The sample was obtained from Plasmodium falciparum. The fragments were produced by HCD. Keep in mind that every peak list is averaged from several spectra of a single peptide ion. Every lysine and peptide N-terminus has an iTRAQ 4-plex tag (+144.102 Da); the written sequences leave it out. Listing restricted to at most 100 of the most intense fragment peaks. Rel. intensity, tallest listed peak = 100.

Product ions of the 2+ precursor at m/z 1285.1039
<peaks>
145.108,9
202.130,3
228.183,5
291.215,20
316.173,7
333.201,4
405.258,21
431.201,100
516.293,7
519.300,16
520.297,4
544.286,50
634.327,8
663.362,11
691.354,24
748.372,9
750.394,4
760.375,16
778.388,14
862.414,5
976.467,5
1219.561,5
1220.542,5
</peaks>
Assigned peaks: 291.215 [y1 +K]; 405.258 [y2 +N]; 519.300 [y3 +N]; 634.327 [y4 +D]; 748.372 [y5 +N]; 862.414 [y6 +N]; 202.130 [b1 +G]; 316.173 [b2 +N]; 431.201 [b3 +D]; 544.286 [b4 +L]; 691.354 [b5 +F]; 778.388 [b6 +S]; 760.375 [b6-H2O]; 516.293 [a4]; 663.362 [a5]; 750.394 [a6]; 145.108 [whole tag]; 520.297 [y3 M+1]
Putative peptide: GNDLFSPTSSSIENNNNDNNK
Match confidence: 99%
Bonds covered: 12 of 20; Order taken from the database: P7-N15